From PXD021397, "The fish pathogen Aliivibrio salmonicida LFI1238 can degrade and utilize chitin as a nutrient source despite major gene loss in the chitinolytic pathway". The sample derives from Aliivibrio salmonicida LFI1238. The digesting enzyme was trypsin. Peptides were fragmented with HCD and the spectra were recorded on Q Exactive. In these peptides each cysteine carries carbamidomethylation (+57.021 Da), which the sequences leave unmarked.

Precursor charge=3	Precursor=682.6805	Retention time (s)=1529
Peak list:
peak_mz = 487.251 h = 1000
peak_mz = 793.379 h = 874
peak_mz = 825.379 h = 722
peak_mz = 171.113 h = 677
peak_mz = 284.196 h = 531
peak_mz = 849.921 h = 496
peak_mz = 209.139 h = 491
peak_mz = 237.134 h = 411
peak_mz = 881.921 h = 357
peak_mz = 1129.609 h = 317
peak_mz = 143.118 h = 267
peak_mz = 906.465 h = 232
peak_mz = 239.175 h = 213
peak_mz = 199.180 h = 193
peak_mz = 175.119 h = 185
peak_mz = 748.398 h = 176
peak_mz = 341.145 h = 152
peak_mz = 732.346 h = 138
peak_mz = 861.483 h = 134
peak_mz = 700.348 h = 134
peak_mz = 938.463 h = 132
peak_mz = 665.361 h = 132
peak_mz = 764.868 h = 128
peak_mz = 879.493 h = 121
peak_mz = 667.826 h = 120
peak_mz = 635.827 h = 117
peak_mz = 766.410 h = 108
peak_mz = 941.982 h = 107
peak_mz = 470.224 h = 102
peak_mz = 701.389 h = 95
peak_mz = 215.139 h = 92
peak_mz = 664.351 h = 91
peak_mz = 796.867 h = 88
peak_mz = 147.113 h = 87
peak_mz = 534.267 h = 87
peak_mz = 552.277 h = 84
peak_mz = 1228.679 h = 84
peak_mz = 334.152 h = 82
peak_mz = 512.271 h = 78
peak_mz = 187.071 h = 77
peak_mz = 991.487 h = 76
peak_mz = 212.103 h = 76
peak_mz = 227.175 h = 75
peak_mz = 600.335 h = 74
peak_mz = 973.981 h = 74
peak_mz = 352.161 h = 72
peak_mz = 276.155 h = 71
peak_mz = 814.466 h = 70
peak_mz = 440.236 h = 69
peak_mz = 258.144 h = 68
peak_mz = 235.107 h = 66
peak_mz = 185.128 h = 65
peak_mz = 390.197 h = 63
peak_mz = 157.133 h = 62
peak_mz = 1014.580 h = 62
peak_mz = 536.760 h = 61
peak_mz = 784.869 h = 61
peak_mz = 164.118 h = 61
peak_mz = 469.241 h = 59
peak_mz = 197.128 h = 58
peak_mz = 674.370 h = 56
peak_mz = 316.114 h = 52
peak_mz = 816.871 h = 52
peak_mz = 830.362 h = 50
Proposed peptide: VALLGEEYVGMRPTM(+15.99)HAR (prob. 0.55) or VALLGEEYVGM(+15.99)RPTMHAR (prob. 0.45)
Protein match: Na(+)-translocating NADH-quinone reductase subunit A (nqrA, B6EIC3)
Location: 29-46
Species: Aliivibrio salmonicida
Precursor neutral mass: 2045.020 Da
What each peak is for the leading candidate:
y1	175.12
y9²⁺	536.76
y11²⁺	667.83
y12²⁺	732.35
y13²⁺	796.87
y14²⁺	825.38
y15²⁺	881.92
y16²⁺	938.46
y17²⁺	973.98
b2	171.11
b3	284.20
y6-CH4SO	664.35
y11-CH4SO²⁺	635.83
y12-CH4SO²⁺	700.35
y13-CH4SO²⁺	764.87
y14-CH4SO²⁺	793.38
y14-NH3²⁺	816.87
y15-CH4SO²⁺	849.92
y16-CH4SO²⁺	906.47
y17-CH4SO²⁺	941.98
a2	143.12
int. GEE	316.11